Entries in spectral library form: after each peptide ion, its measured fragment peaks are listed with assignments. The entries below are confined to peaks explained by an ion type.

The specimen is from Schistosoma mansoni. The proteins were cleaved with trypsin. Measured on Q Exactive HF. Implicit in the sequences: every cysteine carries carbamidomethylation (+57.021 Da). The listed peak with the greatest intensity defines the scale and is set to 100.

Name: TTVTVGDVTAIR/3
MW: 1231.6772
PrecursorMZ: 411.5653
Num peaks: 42
86.096 18 immonium L/I
88.040 5 immonium D
112.087 2 immonium R-NH3
129.102 3 internal VG-CO
145.097 5 internal TA-CO
157.097 4 internal VG
157.133 5 internal AI-CO
173.055 3 internal GD
173.092 3 internal TA
173.128 26 internal TV-CO
175.108 10 a2
175.119 30 y1
183.113 6 internal TV-H2O
185.092 11 b2-H2O
185.128 3 internal AI
201.123 21 internal TV
203.102 10 b2
271.176 9 y2-NH3
272.124 4 internal VGD
284.160 16 b3-H2O
288.202 16 y2
302.170 3 b3
342.214 3 y3-NH3
357.213 3 internal VTVG
359.239 46 y3
373.171 11 internal TVGD
385.207 18 b4-H2O
403.219 8 b4
442.276 2 y4-H2O
443.261 3 y4-NH3
460.287 100 y4
466.264 7 y9^2+
484.276 6 b5-H2O
541.345 4 y5-H2O
559.355 14 y5
656.323 4 b7-H2O
674.388 4 y6
713.392 10 y7-H2O
731.404 18 y7
812.458 1 y8-H2O
830.472 5 y8
931.520 3 y9
Estimated confidence: almost certain, 99%

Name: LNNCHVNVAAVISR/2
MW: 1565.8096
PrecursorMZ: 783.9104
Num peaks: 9
110.072 5 immonium H
175.118 7 y1
342.175 5 b3
474.301 6 y4
616.378 13 y6
715.445 9 y7
829.489 100 y8
928.557 50 y9
1065.617 45 y10
Estimated confidence: almost certain, 99%

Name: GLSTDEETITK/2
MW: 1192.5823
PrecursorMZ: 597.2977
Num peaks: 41
84.045 2 immonium E-H2O
84.081 9 immonium K-NH3
86.097 62 immonium L/I
88.039 1 immonium D
102.055 1 immonium E
129.102 10 y1-H2O
130.086 5 y1-NH3
143.117 100 a2
147.112 11 y1
161.092 9 internal ST-CO
171.076 7 internal ST-H2O
171.113 27 b2
189.087 6 internal ST
215.139 1 internal TI
230.149 6 a3
231.097 1 internal ET
240.134 5 b3-H2O
245.077 3 internal DE
248.160 20 y2
258.145 5 b3
286.102 2 internal STD-H2O
304.114 1 internal STD
341.181 2 b4-H2O
342.129 2 internal EET-H2O
360.140 3 internal EET
361.244 7 y3
374.120 4 internal DEE
433.157 1 internal STDE
462.291 15 y4
475.166 7 internal TDEE
573.322 2 y5-H2O
591.334 12 y5
702.367 7 y6-H2O
720.378 24 y6
817.386 2 y7-H2O
835.402 50 y7
918.441 2 y8-H2O
936.449 21 y8
946.440 2 b9
1005.466 2 y9-H2O
1023.480 45 y9
Estimated confidence: almost certain, 99%